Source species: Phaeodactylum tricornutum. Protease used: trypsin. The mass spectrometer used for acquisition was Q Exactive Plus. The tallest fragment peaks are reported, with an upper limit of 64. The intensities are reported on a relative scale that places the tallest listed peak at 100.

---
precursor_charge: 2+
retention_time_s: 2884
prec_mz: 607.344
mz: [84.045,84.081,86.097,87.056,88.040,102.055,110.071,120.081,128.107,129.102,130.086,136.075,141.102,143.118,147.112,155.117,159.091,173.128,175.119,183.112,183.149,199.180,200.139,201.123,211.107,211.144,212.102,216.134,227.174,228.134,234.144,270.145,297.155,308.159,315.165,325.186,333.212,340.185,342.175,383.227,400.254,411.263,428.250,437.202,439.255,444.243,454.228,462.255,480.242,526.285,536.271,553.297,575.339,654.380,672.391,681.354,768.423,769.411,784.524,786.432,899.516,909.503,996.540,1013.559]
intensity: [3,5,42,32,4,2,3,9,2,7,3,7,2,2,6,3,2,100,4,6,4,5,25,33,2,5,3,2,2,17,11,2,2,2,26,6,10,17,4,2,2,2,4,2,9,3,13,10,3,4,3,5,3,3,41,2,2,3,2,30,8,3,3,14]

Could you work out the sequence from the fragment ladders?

In neutral form, the 2+ precursor at m/z 607.344 has a mass of 1212.673 Da.

The y series is read from the C-terminus and starts from water plus a proton (19.018):
y1 147.112: +128.094 = K
y2 234.144: +87.032 = S
y3 333.212: +99.068 = V
y4 462.255: +129.043 = E
y5 575.339: +113.084 = L/I
y6 672.391: +97.052 = P
y7 786.432: +114.041 = N
y8 899.516: +113.084 = L/I
y9 1013.559: +114.043 = N
Last y ion to MH+: 200.12 = a gap that could be L/I + S, or T + V

b ions read from the N-terminal end; the starting point is a proton (1.007):
b2 201.123: +200.116 = a gap that could be L/I + S, or T + V
b3 315.165: +114.042 = N
b4 428.250: +113.085 = L/I

These singly charged ions give only part of the sequence: <200.116>NLNPLEVSK. Any L could be I.

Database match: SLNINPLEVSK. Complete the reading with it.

- SL: calculated 200.116, observed 200.116
Peptide mass: 1212.671 Da (calculated).

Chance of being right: 0.99
Fragment matches: 173.128 (a2); 86.097 (Imm-L/I); 672.391 (y6); 201.123 (b2); 87.056 (Imm-N); 786.432 (y7); 315.165 (b3); 200.139 (internal LN-CO); 340.185 (internal PLE); 228.134 (internal LN); 1013.559 (y9); 454.228 (internal NPLE); 234.144 (y2); 333.212 (y3); 462.255 (y4); 439.255 (internal PLEV); 899.516 (y8); 129.102 (y1-H2O); 147.112 (y1); 325.186 (internal INP); 183.112 (b2-H2O); 84.081 (Imm-K-NH3); 211.144 (internal PL); 342.175 (internal NIN); 183.149 (internal PL-CO); 428.250 (b4); 526.285 (internal PLEVS); 444.243 (y4-H2O); 769.411 (y7-NH3); 130.086 (y1-NH3); 996.540 (y9-NH3); 575.339 (y5); 654.380 (y6-H2O); 84.045 (Imm-E-H2O); 212.102 (internal NP); 400.254 (a4); 768.423 (y7-H2O); 102.055 (Imm-E); 297.155 (b3-H2O); 216.134 (y2-H2O)